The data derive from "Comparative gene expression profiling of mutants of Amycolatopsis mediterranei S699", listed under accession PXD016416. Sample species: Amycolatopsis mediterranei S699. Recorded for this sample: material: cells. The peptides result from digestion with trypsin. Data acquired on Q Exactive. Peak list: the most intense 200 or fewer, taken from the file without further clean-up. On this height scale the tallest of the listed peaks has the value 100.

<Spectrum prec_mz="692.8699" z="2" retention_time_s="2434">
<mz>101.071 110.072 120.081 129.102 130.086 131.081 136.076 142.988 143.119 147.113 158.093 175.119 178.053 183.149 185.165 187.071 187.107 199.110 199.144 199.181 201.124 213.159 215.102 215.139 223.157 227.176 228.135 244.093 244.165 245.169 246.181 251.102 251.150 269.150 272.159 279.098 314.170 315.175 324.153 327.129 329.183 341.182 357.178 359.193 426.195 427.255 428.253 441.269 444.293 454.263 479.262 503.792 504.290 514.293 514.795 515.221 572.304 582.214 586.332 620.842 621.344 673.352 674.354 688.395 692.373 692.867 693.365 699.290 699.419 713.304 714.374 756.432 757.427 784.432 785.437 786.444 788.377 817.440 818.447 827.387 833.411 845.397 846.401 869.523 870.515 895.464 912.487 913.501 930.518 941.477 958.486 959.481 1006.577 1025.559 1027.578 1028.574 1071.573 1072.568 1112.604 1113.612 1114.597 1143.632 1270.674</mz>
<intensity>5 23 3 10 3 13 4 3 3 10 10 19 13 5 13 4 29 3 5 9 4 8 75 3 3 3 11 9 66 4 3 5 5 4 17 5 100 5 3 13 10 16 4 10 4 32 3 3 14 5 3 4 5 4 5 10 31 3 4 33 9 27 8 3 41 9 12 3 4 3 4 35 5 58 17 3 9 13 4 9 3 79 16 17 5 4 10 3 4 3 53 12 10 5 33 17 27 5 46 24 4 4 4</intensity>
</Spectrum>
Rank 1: DVVLIGDTPNDVK (99%)
Mods: none
Mass error: +0.5 ppm
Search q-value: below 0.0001
Taxon: Amycolatopsis mediterranei
Measured neutral mass: 1383.725 Da
Assignments:
314.17: b3
845.40: y8
215.10: b2
958.49: y9
427.26: b4
572.30: y5
187.11: a2
673.35: y6
1071.57: y10
846.40: y8 isotope
185.17: int VL-CO
327.13: int PND
693.37: p++ isotope
129.10: y1-H2O
147.11: y1
827.39: y8-H2O
199.18: int LI-CO
692.87: p++
788.38: y7
674.35: y6 isotope
213.16: int VL
199.14: int VV
315.18: b3 isotope
1072.57: y10 isotope
426.20: int PNDV
130.09: y1-NH3
246.18: y2
227.18: int LI
199.11: int TP